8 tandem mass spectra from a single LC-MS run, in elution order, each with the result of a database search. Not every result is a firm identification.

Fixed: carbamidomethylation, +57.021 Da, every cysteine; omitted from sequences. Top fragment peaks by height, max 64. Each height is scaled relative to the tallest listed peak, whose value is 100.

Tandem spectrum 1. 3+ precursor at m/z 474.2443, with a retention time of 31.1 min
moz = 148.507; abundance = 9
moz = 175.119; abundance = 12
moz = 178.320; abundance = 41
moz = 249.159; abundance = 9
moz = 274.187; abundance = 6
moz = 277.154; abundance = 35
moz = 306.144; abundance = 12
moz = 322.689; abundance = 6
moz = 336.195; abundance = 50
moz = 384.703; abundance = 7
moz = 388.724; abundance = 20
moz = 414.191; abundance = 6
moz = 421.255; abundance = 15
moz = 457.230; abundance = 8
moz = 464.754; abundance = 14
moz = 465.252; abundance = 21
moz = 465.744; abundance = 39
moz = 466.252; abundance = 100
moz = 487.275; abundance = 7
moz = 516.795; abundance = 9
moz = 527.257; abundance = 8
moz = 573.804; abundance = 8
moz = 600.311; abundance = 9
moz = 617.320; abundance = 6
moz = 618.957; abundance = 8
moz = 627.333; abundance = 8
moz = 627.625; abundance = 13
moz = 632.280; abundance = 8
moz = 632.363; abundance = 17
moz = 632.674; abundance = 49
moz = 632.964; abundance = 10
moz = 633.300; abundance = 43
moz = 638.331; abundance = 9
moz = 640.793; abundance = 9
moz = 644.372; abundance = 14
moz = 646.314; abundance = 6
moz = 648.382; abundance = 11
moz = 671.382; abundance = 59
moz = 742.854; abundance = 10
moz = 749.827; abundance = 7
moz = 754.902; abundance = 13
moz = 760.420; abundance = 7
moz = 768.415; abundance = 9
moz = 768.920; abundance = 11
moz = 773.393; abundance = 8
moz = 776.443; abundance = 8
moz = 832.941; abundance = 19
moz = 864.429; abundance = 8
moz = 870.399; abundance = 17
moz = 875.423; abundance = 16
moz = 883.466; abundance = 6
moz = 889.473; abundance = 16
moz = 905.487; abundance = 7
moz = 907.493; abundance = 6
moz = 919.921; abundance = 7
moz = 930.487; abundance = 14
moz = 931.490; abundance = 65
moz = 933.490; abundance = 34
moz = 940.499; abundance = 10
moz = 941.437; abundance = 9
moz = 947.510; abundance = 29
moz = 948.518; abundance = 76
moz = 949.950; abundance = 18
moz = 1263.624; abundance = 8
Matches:
1. EAAPAAAAPAPAADAR (0.40)
2. anything else (0.60)
Neutral mass: 1419.711 Da
Identified fragments:
m/z 175.119: y(1)
m/z 384.703: y(8)^2
m/z 600.311: y(6)
m/z 638.331: z(15)^2
m/z 1263.624: c(15)

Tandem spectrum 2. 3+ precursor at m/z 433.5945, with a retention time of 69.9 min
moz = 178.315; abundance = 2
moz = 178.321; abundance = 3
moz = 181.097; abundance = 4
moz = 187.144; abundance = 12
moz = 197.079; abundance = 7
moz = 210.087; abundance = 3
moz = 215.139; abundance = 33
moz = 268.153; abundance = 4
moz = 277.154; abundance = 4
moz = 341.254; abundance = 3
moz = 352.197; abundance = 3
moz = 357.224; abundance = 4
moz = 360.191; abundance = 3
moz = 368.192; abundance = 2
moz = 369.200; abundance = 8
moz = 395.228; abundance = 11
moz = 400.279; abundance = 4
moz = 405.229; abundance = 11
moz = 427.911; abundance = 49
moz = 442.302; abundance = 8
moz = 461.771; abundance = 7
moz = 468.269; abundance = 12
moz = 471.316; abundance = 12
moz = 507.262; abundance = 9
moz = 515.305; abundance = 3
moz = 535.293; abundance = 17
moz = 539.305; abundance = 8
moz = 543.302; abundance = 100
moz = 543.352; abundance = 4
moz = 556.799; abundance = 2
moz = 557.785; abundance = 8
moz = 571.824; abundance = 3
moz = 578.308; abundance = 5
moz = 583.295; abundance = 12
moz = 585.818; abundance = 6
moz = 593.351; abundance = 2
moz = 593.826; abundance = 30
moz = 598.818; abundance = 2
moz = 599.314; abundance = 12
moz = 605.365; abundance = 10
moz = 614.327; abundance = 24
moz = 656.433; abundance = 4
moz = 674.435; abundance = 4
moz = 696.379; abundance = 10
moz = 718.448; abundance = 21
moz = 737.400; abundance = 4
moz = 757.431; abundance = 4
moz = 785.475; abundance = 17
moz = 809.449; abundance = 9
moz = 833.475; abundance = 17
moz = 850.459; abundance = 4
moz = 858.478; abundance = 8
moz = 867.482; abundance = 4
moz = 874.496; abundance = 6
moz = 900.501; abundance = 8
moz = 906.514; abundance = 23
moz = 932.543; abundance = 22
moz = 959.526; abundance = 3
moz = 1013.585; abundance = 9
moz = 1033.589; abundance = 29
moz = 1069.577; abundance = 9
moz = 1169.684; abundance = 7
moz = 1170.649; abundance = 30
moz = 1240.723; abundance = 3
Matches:
1. PLITTIEDLRK (0.99)
Modifications: none
Share of listed intensity explained: 13%
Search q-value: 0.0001
Neutral mass: 1297.762 Da
Identified fragments:
m/z 341.254: c(3)
m/z 400.279: z(3)
m/z 442.302: c(4)
m/z 515.305: z(4)
m/z 543.352: c(5)
m/z 593.351: z(10)^2
m/z 656.433: c(6)
m/z 757.431: z(6)
m/z 785.475: c(7)
m/z 858.478: z(7)
m/z 874.496: y(7)
m/z 900.501: c(8)
m/z 959.526: z(8)
m/z 1013.585: c(9)
m/z 1169.684: c(10)

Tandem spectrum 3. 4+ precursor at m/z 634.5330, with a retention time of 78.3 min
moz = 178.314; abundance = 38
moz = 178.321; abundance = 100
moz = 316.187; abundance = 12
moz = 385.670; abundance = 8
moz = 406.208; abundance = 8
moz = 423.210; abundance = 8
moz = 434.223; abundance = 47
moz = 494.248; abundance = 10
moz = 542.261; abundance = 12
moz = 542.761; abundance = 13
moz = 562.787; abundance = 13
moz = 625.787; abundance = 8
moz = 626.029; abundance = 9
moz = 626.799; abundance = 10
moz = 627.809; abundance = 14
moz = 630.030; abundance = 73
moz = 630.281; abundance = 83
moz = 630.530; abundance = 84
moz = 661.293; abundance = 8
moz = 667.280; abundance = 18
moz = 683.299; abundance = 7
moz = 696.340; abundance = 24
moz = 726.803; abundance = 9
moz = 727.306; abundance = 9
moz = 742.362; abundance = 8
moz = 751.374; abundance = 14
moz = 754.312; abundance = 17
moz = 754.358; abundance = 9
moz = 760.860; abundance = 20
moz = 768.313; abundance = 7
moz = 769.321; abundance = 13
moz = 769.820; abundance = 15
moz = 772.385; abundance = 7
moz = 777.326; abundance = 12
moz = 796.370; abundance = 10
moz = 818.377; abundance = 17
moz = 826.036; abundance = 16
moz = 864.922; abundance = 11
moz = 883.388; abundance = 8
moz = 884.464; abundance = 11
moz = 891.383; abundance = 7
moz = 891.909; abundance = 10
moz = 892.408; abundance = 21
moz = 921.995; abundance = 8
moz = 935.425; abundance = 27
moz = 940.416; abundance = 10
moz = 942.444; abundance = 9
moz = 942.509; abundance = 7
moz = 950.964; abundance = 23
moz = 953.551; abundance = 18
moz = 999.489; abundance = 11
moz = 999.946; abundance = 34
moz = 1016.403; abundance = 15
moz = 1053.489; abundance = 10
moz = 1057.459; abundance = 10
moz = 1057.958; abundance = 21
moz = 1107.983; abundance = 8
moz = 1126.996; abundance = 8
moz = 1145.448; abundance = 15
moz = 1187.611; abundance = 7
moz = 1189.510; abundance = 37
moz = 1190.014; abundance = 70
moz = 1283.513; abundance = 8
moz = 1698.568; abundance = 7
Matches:
1. EHM(+15.99)INLLDTPGHEDFSEDTYR (0.99)
Modifications: oxidation on M3
Share of listed intensity explained: 67%
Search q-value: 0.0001
Neutral mass: 2534.103 Da
Identified fragments:
m/z 385.670: y(6)^2
m/z 423.210: z(3)
m/z 434.223: b(7)^2
m/z 542.261: b(9)^2
m/z 542.761: b(9)^2 iso1
m/z 627.809: c(11)^2
m/z 630.030: p-H2O^4
m/z 630.281: p-NH3^4
m/z 630.530: p-NH3^4 iso1
m/z 661.293: b(17)^3
m/z 667.280: z(5)
m/z 683.299: y(5)
m/z 696.340: c(12)^2
m/z 726.803: y(12)^2
m/z 727.306: y(12)^2 iso1
m/z 754.312: z(6)
m/z 754.358: b(6)
m/z 760.860: c(13)^2
m/z 769.321: z(13)^2
m/z 769.820: z(13)^2 iso1
m/z 777.326: y(13)^2
m/z 818.377: c(14)^2
m/z 883.388: b(15)^2
m/z 884.464: c(7)
m/z 891.383: y(15)^2
m/z 891.909: c(15)^2
m/z 935.425: c(16)^2
m/z 999.489: c(8)
m/z 999.946: c(17)^2
m/z 1016.403: z(8)
m/z 1057.459: c(18)^2
m/z 1057.958: c(18)^2 iso1
m/z 1107.983: c(19)^2
m/z 1126.996: z(19)^2
m/z 1145.448: z(9)
m/z 1189.510: c(20)^2
m/z 1190.014: c(20)^2 iso1
m/z 1283.513: z(10)+H

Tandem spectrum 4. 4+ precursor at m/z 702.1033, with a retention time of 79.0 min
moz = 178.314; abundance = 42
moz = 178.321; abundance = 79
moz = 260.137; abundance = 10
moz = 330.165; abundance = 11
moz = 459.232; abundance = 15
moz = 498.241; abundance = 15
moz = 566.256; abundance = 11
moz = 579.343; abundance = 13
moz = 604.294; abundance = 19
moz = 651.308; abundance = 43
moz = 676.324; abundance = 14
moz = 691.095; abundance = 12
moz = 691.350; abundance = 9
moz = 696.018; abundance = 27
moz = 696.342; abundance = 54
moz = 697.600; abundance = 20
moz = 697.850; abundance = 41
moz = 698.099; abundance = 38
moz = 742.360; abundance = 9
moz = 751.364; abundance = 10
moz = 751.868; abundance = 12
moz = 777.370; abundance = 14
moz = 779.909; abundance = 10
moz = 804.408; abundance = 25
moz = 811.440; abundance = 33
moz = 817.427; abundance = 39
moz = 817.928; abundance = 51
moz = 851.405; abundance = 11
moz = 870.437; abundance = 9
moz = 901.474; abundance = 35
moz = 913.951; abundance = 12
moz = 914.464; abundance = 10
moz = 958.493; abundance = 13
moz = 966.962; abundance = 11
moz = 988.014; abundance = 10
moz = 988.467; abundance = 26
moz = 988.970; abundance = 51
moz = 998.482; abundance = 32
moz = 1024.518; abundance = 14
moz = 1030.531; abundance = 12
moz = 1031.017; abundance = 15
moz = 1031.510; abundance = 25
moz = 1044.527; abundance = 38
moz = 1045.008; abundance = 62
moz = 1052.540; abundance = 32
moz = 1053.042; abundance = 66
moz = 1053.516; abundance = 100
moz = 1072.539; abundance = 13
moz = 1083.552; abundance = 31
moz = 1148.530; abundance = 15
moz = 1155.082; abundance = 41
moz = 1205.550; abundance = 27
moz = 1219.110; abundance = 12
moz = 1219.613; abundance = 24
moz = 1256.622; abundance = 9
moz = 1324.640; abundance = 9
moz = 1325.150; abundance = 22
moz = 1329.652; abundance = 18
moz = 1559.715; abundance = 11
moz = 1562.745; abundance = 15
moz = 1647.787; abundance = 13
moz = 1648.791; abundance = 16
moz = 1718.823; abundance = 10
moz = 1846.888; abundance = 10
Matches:
1. QSHQIISNASCTTNCLAPVAQVLHR (0.90)
Modifications: only the fixed ones
Share of listed intensity explained: 24%
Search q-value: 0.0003
Neutral mass: 2804.384 Da
Identified fragments:
m/z 498.241: c(4)
m/z 604.294: z(16)^3
m/z 697.600: p-H2O^4
m/z 697.850: p-NH3^4
m/z 698.099: p-NH3^4 iso1
m/z 811.440: c(7)
m/z 870.437: y(15)^2
m/z 913.951: y(16)^2
m/z 998.482: z(18)^2
m/z 1083.552: c(10)
m/z 1155.082: z(21)^2
m/z 1219.110: z(22)^2
m/z 1219.613: z(22)^2 iso1
m/z 1324.640: c(24)^2
m/z 1325.150: c(24)^2 iso1
m/z 1559.715: c(14)

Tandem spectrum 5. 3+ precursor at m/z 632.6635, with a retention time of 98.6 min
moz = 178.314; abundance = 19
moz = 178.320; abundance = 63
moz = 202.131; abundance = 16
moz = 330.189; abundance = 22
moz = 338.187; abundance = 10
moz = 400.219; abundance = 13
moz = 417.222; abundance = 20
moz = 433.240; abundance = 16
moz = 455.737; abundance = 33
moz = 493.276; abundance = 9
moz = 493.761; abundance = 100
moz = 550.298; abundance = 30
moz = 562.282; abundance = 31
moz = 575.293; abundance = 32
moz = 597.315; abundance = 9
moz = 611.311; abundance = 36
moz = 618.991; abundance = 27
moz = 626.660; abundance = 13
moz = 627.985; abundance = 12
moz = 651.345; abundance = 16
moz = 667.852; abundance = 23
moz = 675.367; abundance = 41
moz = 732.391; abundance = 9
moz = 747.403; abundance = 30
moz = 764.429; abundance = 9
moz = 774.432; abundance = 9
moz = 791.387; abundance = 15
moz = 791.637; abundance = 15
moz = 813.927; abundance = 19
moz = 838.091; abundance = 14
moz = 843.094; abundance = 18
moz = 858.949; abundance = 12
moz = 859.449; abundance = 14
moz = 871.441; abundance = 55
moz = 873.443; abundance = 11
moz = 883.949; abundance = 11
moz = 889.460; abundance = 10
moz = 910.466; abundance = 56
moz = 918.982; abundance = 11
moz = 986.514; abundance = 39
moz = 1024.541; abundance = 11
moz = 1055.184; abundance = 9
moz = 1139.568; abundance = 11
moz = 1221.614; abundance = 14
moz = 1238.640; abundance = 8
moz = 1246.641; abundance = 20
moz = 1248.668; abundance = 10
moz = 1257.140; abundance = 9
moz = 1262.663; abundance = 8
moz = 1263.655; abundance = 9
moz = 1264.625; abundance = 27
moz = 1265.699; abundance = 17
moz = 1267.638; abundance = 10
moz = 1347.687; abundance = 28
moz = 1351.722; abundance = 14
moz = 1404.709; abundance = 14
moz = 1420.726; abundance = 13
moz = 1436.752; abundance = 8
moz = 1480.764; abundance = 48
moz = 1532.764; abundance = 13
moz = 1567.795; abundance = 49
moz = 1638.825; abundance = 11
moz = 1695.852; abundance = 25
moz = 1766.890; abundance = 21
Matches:
1. YLAQGTIYPDVIESAGAK (0.99)
Modifications: none
Share of listed intensity explained: 64%
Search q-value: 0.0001
Neutral mass: 1894.969 Da
Identified fragments:
m/z 202.131: z(2)
m/z 330.189: z(4)
m/z 338.187: y(7)^2
m/z 400.219: QGTI internal
m/z 417.222: z(5)
m/z 433.240: y(5)
m/z 493.276: c(4)
m/z 493.761: y(10)^2
m/z 550.298: c(5)
m/z 562.282: y(6)
m/z 575.293: y(11)^2
m/z 626.660: p-H2O^3
m/z 651.345: c(6)
m/z 675.367: y(7)
m/z 747.403: b(7)
m/z 764.429: c(7)
m/z 774.432: y(8)
m/z 858.949: z(17)^2
m/z 859.449: z(17)^2 iso1
m/z 873.443: z(9)
m/z 889.460: y(9)
m/z 910.466: b(8)
m/z 986.514: y(10)
m/z 1024.541: c(9)
m/z 1139.568: c(10)
m/z 1221.614: b(11)
m/z 1238.640: c(11)
m/z 1246.641: z(12)
m/z 1262.663: y(12)
m/z 1347.687: z(13)
m/z 1351.722: c(12)
m/z 1404.709: z(14)
m/z 1420.726: y(14)
m/z 1480.764: c(13)
m/z 1532.764: z(15)
m/z 1567.795: c(14)
m/z 1638.825: c(15)
m/z 1695.852: c(16)
m/z 1766.890: c(17)

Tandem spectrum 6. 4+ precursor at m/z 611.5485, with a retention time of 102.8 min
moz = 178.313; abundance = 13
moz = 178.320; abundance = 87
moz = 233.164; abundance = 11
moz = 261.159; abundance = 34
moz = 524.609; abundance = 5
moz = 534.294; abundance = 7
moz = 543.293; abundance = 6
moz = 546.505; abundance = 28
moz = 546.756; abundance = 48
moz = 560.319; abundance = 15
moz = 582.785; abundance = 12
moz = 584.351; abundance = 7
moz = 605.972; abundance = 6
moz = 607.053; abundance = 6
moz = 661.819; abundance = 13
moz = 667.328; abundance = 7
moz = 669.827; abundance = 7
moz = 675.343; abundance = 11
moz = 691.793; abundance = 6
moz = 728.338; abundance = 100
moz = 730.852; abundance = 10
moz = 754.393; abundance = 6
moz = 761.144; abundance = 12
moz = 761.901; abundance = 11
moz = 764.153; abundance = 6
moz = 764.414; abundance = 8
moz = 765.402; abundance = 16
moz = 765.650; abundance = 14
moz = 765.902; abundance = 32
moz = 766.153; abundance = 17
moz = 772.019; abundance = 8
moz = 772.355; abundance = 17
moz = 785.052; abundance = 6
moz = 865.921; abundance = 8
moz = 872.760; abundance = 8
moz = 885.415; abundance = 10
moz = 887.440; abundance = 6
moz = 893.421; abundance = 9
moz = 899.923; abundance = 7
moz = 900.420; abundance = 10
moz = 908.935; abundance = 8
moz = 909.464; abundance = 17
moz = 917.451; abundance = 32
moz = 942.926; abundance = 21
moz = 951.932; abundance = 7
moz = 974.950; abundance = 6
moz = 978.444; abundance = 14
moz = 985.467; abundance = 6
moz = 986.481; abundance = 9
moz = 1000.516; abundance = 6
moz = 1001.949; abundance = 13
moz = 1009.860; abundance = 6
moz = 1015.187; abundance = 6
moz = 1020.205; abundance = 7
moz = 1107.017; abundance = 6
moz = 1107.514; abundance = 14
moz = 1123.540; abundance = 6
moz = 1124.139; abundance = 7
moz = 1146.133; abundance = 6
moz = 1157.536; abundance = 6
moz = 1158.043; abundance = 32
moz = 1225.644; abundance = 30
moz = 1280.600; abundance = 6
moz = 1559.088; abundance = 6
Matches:
1. LFPNADFYHASAYHFM(+15.99)GIPTK (0.90)
Modifications: oxidation on M16
Share of listed intensity explained: 47%
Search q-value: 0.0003
Neutral mass: 2442.165 Da
Identified fragments:
m/z 233.164: a(2)
m/z 261.159: b(2)
m/z 543.293: b(5)
m/z 546.505: y(19)^4
m/z 546.756: y(9)-NH3^2
m/z 560.319: c(5)
m/z 582.785: z(10)^2
m/z 661.819: z(12)^2
m/z 669.827: y(12)^2
m/z 675.343: c(6)
m/z 728.338: y(19)^3
m/z 772.019: c(20)^3
m/z 772.355: c(20)^3 iso1
m/z 885.415: z(15)^2
m/z 893.421: y(15)^2
m/z 899.923: c(15)^2
m/z 900.420: c(15)^2 iso1
m/z 942.926: z(16)^2
m/z 978.444: z(17)^2
m/z 985.467: c(8)
m/z 1001.949: c(17)^2
m/z 1107.017: c(19)^2
m/z 1107.514: c(19)^2 iso1
m/z 1157.536: c(20)^2
m/z 1280.600: c(11)

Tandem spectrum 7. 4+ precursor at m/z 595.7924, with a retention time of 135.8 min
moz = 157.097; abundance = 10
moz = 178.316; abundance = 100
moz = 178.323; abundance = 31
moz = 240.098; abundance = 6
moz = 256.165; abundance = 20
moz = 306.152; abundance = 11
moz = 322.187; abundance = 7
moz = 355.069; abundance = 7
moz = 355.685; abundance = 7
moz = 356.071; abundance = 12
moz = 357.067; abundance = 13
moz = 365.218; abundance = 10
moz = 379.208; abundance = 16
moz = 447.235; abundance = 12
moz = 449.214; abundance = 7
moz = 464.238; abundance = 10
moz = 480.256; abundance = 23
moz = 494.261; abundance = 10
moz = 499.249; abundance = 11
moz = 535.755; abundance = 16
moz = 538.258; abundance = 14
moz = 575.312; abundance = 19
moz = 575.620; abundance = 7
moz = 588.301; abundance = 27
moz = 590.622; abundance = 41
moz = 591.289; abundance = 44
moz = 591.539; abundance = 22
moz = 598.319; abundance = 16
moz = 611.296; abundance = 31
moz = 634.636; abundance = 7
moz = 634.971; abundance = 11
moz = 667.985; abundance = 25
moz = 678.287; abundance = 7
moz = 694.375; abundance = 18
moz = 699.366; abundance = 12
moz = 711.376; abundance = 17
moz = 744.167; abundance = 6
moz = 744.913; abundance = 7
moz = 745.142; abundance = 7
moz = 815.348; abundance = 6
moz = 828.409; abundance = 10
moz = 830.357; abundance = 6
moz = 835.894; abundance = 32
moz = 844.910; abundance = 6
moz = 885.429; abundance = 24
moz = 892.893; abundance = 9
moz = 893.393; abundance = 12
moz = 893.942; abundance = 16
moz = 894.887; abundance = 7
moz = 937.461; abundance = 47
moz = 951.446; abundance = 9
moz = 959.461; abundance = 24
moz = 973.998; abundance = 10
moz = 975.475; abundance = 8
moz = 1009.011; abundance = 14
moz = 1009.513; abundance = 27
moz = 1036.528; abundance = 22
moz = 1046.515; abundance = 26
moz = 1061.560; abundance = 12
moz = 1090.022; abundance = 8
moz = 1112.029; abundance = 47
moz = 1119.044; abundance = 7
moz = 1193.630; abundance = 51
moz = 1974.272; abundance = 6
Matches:
1. EQCDKHGVVLIFDEVMTGFR (0.99)
Modifications: only the fixed ones
Share of listed intensity explained: 40%
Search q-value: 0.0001
Neutral mass: 2379.140 Da
Identified fragments:
m/z 240.098: b(2)-H2O
m/z 256.165: GVV internal
m/z 306.152: y(5)^2
m/z 322.187: y(2)
m/z 355.685: y(6)^2
m/z 379.208: y(3)
m/z 464.238: z(4)
m/z 480.256: y(4)
m/z 535.755: c(9)^2
m/z 590.622: b(15)^3
m/z 591.289: p-H2O^4
m/z 591.539: p-NH3^4
m/z 611.296: y(5)
m/z 667.985: b(17)^3
m/z 678.287: c(5)
m/z 815.348: c(6)
m/z 835.894: b(14)^2
m/z 885.429: b(15)^2
m/z 893.942: c(15)^2
m/z 959.461: c(16)^2
m/z 973.998: z(17)^2
m/z 1112.029: c(19)^2

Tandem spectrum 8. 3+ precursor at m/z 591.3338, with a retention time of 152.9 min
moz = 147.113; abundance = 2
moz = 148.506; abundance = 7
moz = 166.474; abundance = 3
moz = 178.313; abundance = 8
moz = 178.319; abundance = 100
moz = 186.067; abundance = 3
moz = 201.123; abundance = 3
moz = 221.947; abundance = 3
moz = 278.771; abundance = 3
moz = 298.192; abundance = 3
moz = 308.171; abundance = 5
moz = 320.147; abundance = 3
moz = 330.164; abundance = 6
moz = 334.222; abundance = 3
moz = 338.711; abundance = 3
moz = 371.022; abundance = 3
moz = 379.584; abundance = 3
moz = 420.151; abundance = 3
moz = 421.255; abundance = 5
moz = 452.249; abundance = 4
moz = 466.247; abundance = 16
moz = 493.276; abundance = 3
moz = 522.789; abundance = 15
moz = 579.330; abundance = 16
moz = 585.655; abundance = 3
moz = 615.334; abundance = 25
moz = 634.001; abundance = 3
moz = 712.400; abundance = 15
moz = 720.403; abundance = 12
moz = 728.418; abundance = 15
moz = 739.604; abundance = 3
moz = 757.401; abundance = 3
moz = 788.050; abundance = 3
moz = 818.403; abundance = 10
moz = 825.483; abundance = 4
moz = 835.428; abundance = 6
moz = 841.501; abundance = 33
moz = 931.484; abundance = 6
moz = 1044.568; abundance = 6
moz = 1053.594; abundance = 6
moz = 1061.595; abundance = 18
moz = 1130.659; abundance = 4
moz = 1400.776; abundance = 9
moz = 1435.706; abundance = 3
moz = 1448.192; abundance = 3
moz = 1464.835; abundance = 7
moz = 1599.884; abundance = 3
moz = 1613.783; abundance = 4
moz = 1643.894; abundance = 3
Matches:
1. QYAILNDILLPELEK (0.99)
Modifications: none
Share of listed intensity explained: 44%
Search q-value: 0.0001
Neutral mass: 1770.980 Da
Identified fragments:
m/z 147.113: y(1)
m/z 308.171: y(5)^2
m/z 421.255: y(7)^2
m/z 493.276: c(4)
m/z 585.655: p-NH3^3
m/z 615.334: y(5)
m/z 712.400: z(6)
m/z 720.403: c(6)
m/z 728.418: y(6)
m/z 818.403: b(7)
m/z 825.483: z(7)
m/z 835.428: c(7)
m/z 841.501: y(7)
m/z 931.484: b(8)
m/z 1044.568: b(9)
m/z 1053.594: z(9)
m/z 1061.595: c(9)
m/z 1400.776: c(12)
m/z 1464.835: z(13)

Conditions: Sample conditions: organism: Homo sapiens; method: Orbitrap Fusion Lumos, trypsin digest, EThcD. Digestion was done with trypsin. Note that fragmentation was by EThcD.